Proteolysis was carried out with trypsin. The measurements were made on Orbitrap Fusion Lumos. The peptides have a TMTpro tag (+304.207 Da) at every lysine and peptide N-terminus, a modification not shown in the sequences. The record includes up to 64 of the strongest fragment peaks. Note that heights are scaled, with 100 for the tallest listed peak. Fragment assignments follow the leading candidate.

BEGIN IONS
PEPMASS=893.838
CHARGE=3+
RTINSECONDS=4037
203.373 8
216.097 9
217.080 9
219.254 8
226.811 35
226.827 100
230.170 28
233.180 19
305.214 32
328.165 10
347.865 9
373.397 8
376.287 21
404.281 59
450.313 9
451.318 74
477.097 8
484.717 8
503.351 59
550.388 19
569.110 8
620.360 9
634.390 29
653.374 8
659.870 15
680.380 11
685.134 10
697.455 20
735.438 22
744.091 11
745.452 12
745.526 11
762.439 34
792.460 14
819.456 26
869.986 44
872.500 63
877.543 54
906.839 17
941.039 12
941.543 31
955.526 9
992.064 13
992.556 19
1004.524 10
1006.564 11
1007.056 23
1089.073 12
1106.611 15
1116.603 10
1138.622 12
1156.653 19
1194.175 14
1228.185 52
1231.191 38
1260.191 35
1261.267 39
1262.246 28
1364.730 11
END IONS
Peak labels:
451.318  y1 +K
550.388  y2 +V
697.455  y3 +F
941.543  y5 +PM(+15.99)
1089.073  y14²⁺
1138.622  y15²⁺ +V
404.281  b1 +V
503.351  b2 +V
634.390  b3 +M
735.438  b4 +T
792.460  b5 +G
762.439  b9²⁺
819.456  b10²⁺ +N
869.986  b11²⁺ +T
877.543  y5-CH4SO
1106.611  y15-CH4SO²⁺
376.287  a1
872.500  precursor-CH4SO³⁺
305.214  tag ion
Ranking:
1) VVMTGPSKDNTPM(+15.99)FVK	0.99
Formula: C101[13C]21H202N22[15N]6O33S2; Calculated mass: 2678.4957 Da; Matched intensity: 47%; Backbone bonds with an ion: 11 of 15; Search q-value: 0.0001; Stretches of unproven order: P6-D9, P12-M13